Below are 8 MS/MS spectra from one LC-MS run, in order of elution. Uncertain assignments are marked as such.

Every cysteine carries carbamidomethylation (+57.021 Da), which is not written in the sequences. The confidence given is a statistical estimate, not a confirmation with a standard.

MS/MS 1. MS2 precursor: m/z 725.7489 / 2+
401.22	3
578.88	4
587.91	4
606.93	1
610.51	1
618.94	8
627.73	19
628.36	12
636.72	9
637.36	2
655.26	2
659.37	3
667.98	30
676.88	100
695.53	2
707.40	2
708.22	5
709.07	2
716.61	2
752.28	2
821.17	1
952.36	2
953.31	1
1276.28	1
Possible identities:
#1 ARS[+79.9663]HS[+79.9663]PSS[+79.9663]PER - 60%
#2 ARS[+79.9663]HS[+79.9663]PS[+79.9663]SPER - 10%
#3 ARS[+79.9663]HSPS[+79.9663]S[+79.9663]PER - 10%
#4 ARSHS[+79.9663]PS[+79.9663]S[+79.9663]PER - 10%
Too few site-determining ions to place the modification firmly.
Source protein: Serine/arginine repetitive matrix protein 2 (Srrm2, Q8BTI8)
Ion assignments (top candidate): 401.22: y3, 637.36: y5-H2O, 676.88: parent-H3PO4^2, 716.61: parent-H2O^2, 821.17: y7-H3PO4, 952.36: b8-H3PO4, 953.31: b8-H3PO4 iso1, 1276.28: b10

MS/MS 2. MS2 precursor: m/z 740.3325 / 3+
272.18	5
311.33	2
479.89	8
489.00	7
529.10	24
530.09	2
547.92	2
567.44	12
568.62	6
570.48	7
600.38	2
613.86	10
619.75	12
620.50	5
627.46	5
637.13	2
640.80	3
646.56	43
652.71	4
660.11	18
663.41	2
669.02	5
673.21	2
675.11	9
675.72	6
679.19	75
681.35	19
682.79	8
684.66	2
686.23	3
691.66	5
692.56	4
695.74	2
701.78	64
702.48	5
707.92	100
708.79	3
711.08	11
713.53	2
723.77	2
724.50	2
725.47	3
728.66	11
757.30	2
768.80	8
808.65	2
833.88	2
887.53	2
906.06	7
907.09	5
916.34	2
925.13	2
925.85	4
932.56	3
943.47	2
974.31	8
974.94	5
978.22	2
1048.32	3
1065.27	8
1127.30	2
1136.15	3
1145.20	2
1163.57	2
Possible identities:
#1 S[+79.9663]PGSPHNPKT[+79.9663]PPKS[+79.9663]PVVPR - 70%
#2 SPGS[+79.9663]PHNPKT[+79.9663]PPKS[+79.9663]PVVPR - 15%
#3 S[+79.9663]PGS[+79.9663]PHNPKTPPKS[+79.9663]PVVPR - 10%
Too few site-determining ions to place the modification firmly.
Source protein: Tau-tubulin kinase 2 (Ttbk2, Q3UVR3)
Ion assignments (top candidate): 272.18: y2, 479.89: y9-H3PO4^2, 529.10: y9^2, 567.44: y5, 568.62: y5 iso1, 570.48: y10-H3PO4^2, 619.75: y10^2 or y17-H3PO4^3, 646.56: y17-H2O^3, 679.19: b12^2, 707.92: parent-H3PO4^3, 757.30: b7, 906.06: y15^2, 1065.27: b10-H3PO4, 1163.57: b10

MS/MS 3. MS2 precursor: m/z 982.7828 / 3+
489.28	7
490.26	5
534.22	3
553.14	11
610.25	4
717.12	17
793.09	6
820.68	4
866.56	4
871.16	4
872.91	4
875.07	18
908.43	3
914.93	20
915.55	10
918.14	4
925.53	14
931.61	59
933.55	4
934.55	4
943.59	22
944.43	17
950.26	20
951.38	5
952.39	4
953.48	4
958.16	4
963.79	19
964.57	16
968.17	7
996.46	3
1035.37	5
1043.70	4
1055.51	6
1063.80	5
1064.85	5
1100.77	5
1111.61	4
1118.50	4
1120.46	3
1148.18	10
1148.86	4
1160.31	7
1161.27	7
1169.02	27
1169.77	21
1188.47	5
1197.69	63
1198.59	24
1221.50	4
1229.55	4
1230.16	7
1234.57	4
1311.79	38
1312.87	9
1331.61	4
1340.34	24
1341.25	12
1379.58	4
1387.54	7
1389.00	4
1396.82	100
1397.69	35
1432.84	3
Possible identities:
#1 GPP[+15.9949]GPMGPP[+15.9949]GLAGPP[+15.9949]GESGREGSP[+15.9949]GAEGSP[+15.9949]GR - 40%
#2 none of these - 60%
Ion assignments: 489.28: y5, 553.14: b6, 610.25: b7, 717.12: y15^2, 866.56: y18^2, 875.07: y28^3, 914.93: y19^2, 931.61: y30^3, 943.59: y20^2, 1118.50: b13, 1169.02: y25^2, 1197.69: y26^2, 1229.55: b27^2, 1311.79: y28^2, 1340.34: y29^2, 1396.82: y30^2, 1432.84: y15

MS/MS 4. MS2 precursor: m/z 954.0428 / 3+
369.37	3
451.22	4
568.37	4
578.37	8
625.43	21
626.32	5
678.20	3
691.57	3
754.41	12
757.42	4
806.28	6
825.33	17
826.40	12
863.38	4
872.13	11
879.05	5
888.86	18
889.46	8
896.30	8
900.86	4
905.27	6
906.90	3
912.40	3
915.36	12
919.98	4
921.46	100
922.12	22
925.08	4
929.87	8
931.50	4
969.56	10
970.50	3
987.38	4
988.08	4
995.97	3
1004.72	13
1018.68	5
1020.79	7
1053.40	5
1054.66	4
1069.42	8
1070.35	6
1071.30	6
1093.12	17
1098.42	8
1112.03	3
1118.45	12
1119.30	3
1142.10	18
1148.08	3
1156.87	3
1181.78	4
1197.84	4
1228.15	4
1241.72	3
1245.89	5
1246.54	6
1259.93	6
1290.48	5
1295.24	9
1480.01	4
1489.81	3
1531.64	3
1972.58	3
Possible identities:
#1 LPAPAKPEQDS[+79.9663]DS[+79.9663]DS[+79.9663]EGAAEGPAGAPR - 85%
#2 none of these - 15%
Chemical formula: C108H173N32O53P3
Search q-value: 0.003
Source protein: NFATC2-interacting protein (Nfatc2ip, O09130)
Ion assignments: 568.37: y6, 578.37: b6, 625.43: y7 or y13^2, 754.41: y8, 806.28: b14^2, 825.33: y9, 896.30: y10, 905.27: b16-H3PO4^2, 915.36: b9-NH3, 921.46: parent-H3PO4^3, 969.56: b18-H3PO4^2, 1004.72: b19-H3PO4^2, 1018.68: b18^2, 1069.42: b20-H3PO4^2, 1093.12: y21-H3PO4^2 or y20^2, 1118.45: b20^2, 1142.10: y21^2, 1156.87: y22-H3PO4^2, 1181.78: b23-H3PO4^2, 1245.89: b25-H3PO4^2, 1295.24: b25^2, 1531.64: y15

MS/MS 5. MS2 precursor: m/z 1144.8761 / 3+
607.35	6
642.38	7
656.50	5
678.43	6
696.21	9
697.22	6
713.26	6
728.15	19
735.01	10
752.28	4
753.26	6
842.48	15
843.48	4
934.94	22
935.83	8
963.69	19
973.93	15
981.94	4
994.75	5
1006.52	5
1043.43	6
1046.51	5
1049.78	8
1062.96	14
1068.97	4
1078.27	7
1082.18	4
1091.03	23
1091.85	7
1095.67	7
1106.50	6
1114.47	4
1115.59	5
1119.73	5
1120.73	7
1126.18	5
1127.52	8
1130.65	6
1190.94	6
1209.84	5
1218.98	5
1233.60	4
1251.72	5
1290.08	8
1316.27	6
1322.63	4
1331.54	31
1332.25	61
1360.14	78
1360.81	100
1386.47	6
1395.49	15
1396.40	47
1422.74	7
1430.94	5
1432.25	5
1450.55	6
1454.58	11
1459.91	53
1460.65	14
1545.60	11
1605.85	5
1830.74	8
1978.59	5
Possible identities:
#1 GNDGAVGAAGPPGPTGPT[+79.9663]GPPGFPGAVGAKGEAGPQGAR via the M+1 peak - 40%
#2 GNDGAVGAAGPPGPT[+79.9663]GPTGPPGFPGAVGAKGEAGPQGAR via the M+1 peak - 20%
#3 none of these - 40%
Too few site-determining ions to place the modification firmly.
Ion assignments (top candidate): 642.38: b8, 656.50: y7, 696.21: b9-NH3, 697.22: b9-NH3 iso1, 713.26: b9, 752.28: b10-H2O, 753.26: b10-NH3, 842.48: y9, 843.48: y9 iso1, 973.93: y33^3 or y34-H3PO4^3, 1068.97: b26-H3PO4^2, 1251.72: y14-NH3, 1331.54: y29^2, 1360.14: y30^2, 1395.49: y31^2, 1422.74: y16, 1459.91: y33^2, 1460.65: y34-H3PO4^2

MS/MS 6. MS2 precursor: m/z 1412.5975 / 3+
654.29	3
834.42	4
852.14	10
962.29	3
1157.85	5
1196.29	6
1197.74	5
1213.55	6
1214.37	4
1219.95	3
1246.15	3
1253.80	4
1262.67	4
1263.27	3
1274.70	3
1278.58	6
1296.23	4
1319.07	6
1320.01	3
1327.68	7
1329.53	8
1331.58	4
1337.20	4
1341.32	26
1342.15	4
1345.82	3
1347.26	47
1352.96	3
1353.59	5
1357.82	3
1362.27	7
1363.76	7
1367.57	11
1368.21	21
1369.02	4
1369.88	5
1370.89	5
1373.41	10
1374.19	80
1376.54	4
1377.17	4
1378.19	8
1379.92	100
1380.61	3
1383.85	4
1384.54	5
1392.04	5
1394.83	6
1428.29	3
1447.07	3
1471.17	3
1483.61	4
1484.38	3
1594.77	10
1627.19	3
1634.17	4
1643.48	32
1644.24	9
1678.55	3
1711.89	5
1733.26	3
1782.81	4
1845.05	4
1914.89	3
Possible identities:
#1 NTADHDES[+79.9663]PPRT[+79.9663]PTGNAPSSESDIDISSPNVSHDESIAK via the M+1 peak - 25%
#2 NTADHDES[+79.9663]PPRTPT[+79.9663]GNAPSSESDIDISSPNVSHDESIAK via the M+1 peak - 20%
#3 NTADHDES[+79.9663]PPRTPTGNAPSS[+79.9663]ESDIDISSPNVSHDESIAK via the M+1 peak - 10%
#4 NTADHDES[+79.9663]PPRTPTGNAPS[+79.9663]SESDIDISSPNVSHDESIAK via the M+1 peak - 10%
#5 none of these - 35%
Too few site-determining ions to place the modification firmly.
Ion assignments (top candidate): 654.29: b6, 852.14: b8-H3PO4, 1213.55: b23-H3PO4^2, 1262.67: b23^2, 1319.07: b24^2, 1327.68: b25-H3PO4^2, 1329.53: y26^2, 1353.59: y13-NH3, 1367.57: b25-H2O^2, 1374.19: y38^3, 1376.54: b25^2, 1379.92: parent-H3PO4^3, 1471.17: b28-H3PO4^2, 1483.61: y14, 1594.77: y30^2, 1643.48: y31^2, 1711.89: y16

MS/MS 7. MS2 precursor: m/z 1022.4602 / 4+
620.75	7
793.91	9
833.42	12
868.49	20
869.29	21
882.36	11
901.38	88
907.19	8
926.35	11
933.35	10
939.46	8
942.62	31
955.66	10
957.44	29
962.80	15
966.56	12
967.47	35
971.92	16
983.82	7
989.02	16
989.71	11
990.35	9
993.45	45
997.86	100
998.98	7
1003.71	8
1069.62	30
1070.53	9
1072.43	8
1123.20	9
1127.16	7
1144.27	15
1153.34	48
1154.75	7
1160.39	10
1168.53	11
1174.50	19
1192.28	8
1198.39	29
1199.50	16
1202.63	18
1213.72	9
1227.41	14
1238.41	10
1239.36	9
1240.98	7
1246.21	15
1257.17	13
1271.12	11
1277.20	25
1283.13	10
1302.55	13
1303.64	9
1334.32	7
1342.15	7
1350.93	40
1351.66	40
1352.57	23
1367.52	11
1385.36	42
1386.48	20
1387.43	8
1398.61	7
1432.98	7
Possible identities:
#1 LQQENNHQETYPLSVS[+79.9663]PVENNHCLPSSPWQESTR via the M+1 peak - 70%
#2 LQQENNHQETYPLS[+79.9663]VSPVENNHCLPSSPWQESTR via the M+1 peak - 10%
#3 none of these - 20%
Too few site-determining ions to place the modification firmly.
Ion assignments (top candidate): 901.38: y23^3 or b23-H3PO4^3, 907.19: y15^2, 955.66: y24^3, 990.35: y8, 997.86: parent-H3PO4^4, 1069.62: y18^2, 1153.34: y19^2, 1174.50: y10, 1202.63: y20^2 or b21-H3PO4^2, 1246.21: y21^2, 1271.12: b22-H3PO4^2 or b32^3, 1302.55: y22^2, 1342.15: y23-H2O^2, 1350.93: y23^2 or b23-H3PO4^2, 1367.52: b11-H2O, 1385.36: b11, 1386.48: b11 iso1, 1432.98: y24^2

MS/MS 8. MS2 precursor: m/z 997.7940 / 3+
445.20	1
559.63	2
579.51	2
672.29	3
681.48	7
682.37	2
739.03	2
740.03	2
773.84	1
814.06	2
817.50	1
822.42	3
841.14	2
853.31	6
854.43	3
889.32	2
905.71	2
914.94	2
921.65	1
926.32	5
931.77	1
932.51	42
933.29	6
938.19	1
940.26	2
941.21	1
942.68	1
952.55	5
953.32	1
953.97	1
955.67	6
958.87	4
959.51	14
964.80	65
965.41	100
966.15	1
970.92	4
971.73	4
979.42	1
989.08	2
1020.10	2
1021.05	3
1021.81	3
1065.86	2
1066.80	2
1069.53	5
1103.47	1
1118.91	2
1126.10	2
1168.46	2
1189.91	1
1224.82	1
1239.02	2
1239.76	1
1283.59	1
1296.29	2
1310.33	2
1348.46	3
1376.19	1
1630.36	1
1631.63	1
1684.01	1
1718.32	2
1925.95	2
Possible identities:
#1 RLEDLLIVIS[+79.9663]DS[+79.9663]DGEETKEENGLQK via the M+1 peak - 75%
#2 RLEDLLIVIS[+79.9663]DSDGEET[+79.9663]KEENGLQK via the M+1 peak - 20%
Too few site-determining ions to place the modification firmly.
Source protein: BRCA1-A complex subunit RAP80 (Uimc1, Q5U5Q9)
Ion assignments (top candidate): 672.29: y12-H2O^2, 681.48: y12^2, 822.42: y14^2, 853.31: b7, 854.43: b7 iso1, 952.55: b8, 964.80: parent-H3PO4^3, 970.92: y17-H3PO4^2, 1020.10: y17^2, 1069.53: y18^2, 1239.02: y21^2

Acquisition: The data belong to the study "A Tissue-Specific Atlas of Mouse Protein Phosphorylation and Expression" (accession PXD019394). Derived from Mus musculus. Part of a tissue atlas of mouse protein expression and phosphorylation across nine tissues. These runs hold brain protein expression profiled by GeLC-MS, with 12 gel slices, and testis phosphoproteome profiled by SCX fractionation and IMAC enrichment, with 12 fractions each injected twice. Experimental condition: run type: fraction series; material: testis; extract: phosphopeptides, SCX-IMAC enrichment; fraction: 10. Proteolysis: trypsin. Mass spectrometer LTQ Orbitrap, fragmentation CID. Fragment masses are of low resolution, good to about 0.5 m/z.